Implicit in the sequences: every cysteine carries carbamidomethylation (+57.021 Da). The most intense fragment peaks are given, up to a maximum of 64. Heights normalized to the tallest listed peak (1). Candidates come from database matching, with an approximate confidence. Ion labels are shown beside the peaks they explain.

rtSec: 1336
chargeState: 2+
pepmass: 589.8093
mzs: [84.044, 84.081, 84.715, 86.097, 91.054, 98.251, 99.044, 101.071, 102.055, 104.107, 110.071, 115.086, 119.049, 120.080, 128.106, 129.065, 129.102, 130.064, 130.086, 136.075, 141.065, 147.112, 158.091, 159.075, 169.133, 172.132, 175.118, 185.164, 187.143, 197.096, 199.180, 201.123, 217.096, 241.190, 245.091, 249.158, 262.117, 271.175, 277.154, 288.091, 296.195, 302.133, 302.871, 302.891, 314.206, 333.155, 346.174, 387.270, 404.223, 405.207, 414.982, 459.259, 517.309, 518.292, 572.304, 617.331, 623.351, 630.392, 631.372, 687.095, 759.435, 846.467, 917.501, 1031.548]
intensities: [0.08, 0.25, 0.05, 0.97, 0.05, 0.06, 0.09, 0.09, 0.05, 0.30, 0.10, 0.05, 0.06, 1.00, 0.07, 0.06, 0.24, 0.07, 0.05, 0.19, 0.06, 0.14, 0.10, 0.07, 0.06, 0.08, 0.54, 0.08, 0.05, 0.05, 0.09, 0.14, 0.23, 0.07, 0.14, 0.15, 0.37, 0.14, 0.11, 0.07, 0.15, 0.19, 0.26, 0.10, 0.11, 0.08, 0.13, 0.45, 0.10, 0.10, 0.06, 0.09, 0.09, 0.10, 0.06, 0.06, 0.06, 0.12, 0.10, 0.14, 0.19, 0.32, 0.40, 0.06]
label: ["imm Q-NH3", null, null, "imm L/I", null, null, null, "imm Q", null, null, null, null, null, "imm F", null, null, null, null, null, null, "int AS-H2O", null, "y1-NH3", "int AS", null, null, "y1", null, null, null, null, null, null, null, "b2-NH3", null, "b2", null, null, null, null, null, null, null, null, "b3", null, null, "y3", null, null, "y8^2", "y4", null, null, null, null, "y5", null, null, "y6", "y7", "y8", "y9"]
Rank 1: FNASQ[Deamidated]LITQR (prob. 55%) or FNASQLITQ[Deamidated]R (prob. 40%)

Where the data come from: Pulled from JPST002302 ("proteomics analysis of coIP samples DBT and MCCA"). Sample organism: Mus musculus. Recorded for this sample: treatment: anti-DBT antibody pull-down. Digest: trypsin. Acquisition details: instrument Q Exactive, fragmentation HCD.